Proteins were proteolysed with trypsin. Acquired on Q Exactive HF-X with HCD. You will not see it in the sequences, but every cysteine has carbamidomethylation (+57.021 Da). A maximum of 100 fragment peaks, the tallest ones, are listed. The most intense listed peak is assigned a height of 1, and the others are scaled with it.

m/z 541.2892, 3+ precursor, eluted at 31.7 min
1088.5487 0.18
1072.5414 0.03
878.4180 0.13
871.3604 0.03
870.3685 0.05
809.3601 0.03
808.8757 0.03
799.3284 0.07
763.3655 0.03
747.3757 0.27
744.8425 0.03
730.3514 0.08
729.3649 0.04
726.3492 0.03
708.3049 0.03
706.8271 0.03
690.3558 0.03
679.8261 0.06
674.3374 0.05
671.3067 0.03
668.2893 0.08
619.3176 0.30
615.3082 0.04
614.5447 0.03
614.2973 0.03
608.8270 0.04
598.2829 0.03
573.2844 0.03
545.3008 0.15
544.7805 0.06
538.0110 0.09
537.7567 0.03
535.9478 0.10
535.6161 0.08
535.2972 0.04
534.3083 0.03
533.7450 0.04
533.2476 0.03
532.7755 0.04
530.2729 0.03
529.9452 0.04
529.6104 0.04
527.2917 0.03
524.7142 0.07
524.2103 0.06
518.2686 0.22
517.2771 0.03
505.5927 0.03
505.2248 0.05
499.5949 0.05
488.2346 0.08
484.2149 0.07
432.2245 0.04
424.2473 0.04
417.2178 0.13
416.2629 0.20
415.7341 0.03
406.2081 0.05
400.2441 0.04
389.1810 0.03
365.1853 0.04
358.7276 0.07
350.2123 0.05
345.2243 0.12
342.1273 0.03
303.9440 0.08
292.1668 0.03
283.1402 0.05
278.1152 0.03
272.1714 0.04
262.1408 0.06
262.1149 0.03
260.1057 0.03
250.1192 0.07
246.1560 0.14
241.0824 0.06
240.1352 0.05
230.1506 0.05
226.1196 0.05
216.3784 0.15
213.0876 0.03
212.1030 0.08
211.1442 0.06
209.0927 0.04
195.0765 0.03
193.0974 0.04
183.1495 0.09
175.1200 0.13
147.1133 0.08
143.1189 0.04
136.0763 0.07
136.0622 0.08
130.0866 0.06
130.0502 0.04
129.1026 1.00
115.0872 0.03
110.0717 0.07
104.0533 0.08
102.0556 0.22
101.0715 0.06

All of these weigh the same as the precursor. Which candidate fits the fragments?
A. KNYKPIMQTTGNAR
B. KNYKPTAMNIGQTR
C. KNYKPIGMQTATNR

Selected: A, KNYKPIMQTTGNAR.

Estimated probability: 99%
Peak labels:
175.12 y1 +R
246.16 y2 +A
417.22 y4 +GN
518.27 y5 +T
619.32 y6 +T
747.38 y7 +Q
878.42 y8 +M
1088.55 y10 +PI
544.78 y10 2+
608.83 y11 2+ +K
690.36 y12 2+ +Y
406.21 b3 +KNY
534.31 b4 +K
729.36 y7-H2O
730.35 y7-NH3
365.19 y7-H2O 2+
226.12 b2-NH3
389.18 b3-NH3
517.28 b4-NH3
535.62 parent-NH3 3+
101.07 immonium Q
104.05 immonium M
136.08 immonium Y
535.95 parent-NH3 3+ isotope